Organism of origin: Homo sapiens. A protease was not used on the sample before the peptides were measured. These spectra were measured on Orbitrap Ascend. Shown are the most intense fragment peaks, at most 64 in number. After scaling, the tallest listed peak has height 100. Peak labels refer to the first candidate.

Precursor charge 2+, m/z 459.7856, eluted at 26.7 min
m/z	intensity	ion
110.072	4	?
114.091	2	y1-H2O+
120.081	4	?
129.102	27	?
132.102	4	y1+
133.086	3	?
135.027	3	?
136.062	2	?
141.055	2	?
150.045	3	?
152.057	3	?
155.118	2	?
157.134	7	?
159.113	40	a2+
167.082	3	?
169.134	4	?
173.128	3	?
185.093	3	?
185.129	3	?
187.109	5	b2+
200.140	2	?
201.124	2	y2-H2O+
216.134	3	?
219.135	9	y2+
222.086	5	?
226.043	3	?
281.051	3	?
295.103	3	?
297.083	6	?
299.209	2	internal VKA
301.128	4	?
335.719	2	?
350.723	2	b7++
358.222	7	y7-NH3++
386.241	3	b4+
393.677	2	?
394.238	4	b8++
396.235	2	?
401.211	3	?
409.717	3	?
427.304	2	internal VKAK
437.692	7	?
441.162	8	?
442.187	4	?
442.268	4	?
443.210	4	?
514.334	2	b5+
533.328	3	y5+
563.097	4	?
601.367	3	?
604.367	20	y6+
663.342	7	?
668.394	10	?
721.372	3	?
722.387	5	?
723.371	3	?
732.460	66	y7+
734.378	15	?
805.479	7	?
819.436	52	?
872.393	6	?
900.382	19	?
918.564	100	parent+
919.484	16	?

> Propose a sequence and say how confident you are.
SVKAKVSSI - 0.98

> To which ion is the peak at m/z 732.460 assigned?
Ion: y7+. m/z: 732.460. Corresponds to the last 7 residues (KAKVSSI), charge 1+.

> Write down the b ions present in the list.
b2, b4, b5, b7 and b8.

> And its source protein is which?
Rap guanine nucleotide exchange factor 5 (RAPGEF5, Q92565), residues 256 to 264.

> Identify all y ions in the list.
y1, y2, y5, y6 and y7.